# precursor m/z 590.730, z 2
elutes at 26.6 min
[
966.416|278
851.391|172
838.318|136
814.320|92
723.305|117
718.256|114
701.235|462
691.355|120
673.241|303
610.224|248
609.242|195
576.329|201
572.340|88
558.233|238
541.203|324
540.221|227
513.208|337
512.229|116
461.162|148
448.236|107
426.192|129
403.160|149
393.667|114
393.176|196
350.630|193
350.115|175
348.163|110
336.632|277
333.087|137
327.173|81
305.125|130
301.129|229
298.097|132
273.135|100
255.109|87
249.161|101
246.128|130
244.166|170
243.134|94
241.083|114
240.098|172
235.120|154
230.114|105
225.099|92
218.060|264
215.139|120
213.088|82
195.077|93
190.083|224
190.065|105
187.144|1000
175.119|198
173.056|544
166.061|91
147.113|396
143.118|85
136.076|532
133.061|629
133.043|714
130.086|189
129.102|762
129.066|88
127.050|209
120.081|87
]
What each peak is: C(cam) immonium 133.043, y1 133.061, Y immonium 136.076, y2-NH3 173.056, y2 190.083, a2 230.114, b2-H2O 240.098, b2-NH3 241.083, y3-NH3 333.087, y3 350.115, b5-H2O++ 350.630, a3 393.176, b3-H2O 403.160, internal-YHC(+57.02) 461.162, b4-H2O 540.221, b4-NH3 541.203, b4 558.233, b5-NH3 701.235, b5 718.256, b6-NH3 814.320
Candidate peptides:
  QEYHC(+57.02)IC(+57.02)GN [99%]
Mods: carbamidomethylation on C5 and carbamidomethylation on C7 | Formula: C47H69N15O17S2 | Monoisotopic mass: 1179.4437 Da | Explained intensity: 40% | Bond coverage: 5 of 8

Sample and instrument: Proteins were proteolysed with trypsin. Data were collected with HCD fragmentation on Q Exactive.